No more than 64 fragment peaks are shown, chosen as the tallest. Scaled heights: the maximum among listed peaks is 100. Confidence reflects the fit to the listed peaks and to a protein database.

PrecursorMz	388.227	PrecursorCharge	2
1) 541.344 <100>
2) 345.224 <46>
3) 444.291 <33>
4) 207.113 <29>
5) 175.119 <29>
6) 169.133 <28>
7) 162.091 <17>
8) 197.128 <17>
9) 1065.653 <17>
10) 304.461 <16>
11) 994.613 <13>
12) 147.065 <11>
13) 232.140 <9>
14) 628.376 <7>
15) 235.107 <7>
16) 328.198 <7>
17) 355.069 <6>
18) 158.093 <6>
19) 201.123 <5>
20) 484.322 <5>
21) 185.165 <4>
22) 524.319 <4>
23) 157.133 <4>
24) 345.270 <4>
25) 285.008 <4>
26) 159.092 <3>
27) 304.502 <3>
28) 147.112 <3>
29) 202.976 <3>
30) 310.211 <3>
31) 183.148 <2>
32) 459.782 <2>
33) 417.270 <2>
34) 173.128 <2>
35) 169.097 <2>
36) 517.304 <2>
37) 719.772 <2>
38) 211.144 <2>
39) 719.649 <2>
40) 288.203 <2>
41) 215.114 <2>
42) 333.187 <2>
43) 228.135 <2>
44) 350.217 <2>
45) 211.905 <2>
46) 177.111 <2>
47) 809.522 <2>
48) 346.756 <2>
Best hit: FSPVLGR
Confidence: very strong
Mods: none
Elemental formula: C36H58N10O9
Bond coverage: 6 of 6
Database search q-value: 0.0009
Protein match: Aladin (AAAS, Q9NRG9)
Position in protein: 494-500
Precursor neutral mass: 774.439 Da
Stretches of unproven order: none
Annotated peaks:
1) 541.344 <100> (y5)
2) 345.224 <46> (y3)
3) 444.291 <33> (y4)
4) 207.113 <29> (a2)
5) 175.119 <29> (y1)
6) 169.133 <28> (internal PV-CO)
7) 162.091 <17> (unknown)
8) 197.128 <17> (internal PV)
9) 1065.653 <17> (unknown)
10) 304.461 <16> (unknown)
11) 994.613 <13> (unknown)
12) 147.065 <11> (unknown)
13) 232.140 <9> (y2)
14) 628.376 <7> (y6)
15) 235.107 <7> (b2)
16) 328.198 <7> (y3-NH3)
17) 355.069 <6> (unknown)
18) 158.093 <6> (y1-NH3)
19) 201.123 <5> (unknown)
20) 484.322 <5> (unknown)
21) 185.165 <4> (unknown)
22) 524.319 <4> (y5-NH3)
23) 157.133 <4> (unknown)
24) 345.270 <4> (unknown)
25) 285.008 <4> (unknown)
26) 159.092 <3> (unknown)
27) 304.502 <3> (unknown)
28) 147.112 <3> (unknown)
29) 202.976 <3> (unknown)
30) 310.211 <3> (internal PVL)
31) 183.148 <2> (unknown)
32) 459.782 <2> (unknown)
33) 417.270 <2> (unknown)
34) 173.128 <2> (unknown)
35) 169.097 <2> (unknown)
36) 517.304 <2> (unknown)
37) 719.772 <2> (unknown)
38) 211.144 <2> (unknown)
39) 719.649 <2> (unknown)
40) 288.203 <2> (unknown)
41) 215.114 <2> (y2-NH3)
42) 333.187 <2> (unknown)
43) 228.135 <2> (unknown)
44) 350.217 <2> (unknown)
45) 211.905 <2> (unknown)
46) 177.111 <2> (unknown)
47) 809.522 <2> (unknown)
48) 346.756 <2> (unknown)

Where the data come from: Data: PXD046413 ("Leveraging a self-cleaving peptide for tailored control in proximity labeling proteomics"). Taxon: Homo sapiens. Proteolysis: trypsin. Acquisition instrument: Q Exactive HF. The peak lists were processed by MaxQuant, which moves fragments of known charge to their 1+ m/z.